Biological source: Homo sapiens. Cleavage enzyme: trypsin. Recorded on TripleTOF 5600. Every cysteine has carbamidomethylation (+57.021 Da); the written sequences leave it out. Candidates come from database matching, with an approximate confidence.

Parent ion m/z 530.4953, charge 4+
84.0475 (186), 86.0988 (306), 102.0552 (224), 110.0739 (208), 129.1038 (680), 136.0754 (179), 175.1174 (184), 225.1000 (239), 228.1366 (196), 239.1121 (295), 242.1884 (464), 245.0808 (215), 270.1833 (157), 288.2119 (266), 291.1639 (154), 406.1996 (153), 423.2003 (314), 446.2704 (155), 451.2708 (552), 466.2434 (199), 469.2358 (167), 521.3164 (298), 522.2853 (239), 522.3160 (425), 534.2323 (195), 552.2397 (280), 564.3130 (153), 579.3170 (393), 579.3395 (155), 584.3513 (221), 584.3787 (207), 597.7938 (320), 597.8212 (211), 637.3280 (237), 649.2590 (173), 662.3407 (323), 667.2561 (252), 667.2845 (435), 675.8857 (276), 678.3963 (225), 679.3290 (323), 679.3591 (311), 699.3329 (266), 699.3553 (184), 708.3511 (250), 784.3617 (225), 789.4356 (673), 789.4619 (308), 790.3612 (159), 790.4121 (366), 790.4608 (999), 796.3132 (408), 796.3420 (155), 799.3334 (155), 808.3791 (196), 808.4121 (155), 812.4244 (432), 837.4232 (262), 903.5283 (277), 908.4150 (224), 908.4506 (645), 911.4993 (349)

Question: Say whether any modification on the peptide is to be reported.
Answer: No modification to report.

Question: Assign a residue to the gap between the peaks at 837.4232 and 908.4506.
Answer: Delta = 71.0274; match: alanine (A) (residue mass 71.0371).

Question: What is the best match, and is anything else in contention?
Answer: HSPTEDEESAKAEADAYIR
Certainty: 0.99

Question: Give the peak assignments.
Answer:
| m/z | ion |
|---|---|
| 86.0988 | Imm-L/I |
| 102.0552 | Imm-E |
| 110.0739 | Imm-H |
| 136.0754 | Imm-Y |
| 175.1174 | y1 |
| 225.1000 | b2 |
| 423.2003 | b4 |
| 451.2708 | y3 |
| 534.2323 | b5-H2O |
| 552.2397 | b5 |
| 597.8212 | y11++ |
| 637.3280 | y5 |
| 649.2590 | b6-H2O |
| 662.3407 | y12++ |
| 667.2561 | b6 |
| 784.3617 | y14++ |
| 796.3132 | b7 |
| 799.3334 | b15++ |
| 837.4232 | y7 |
| 908.4506 | y8 |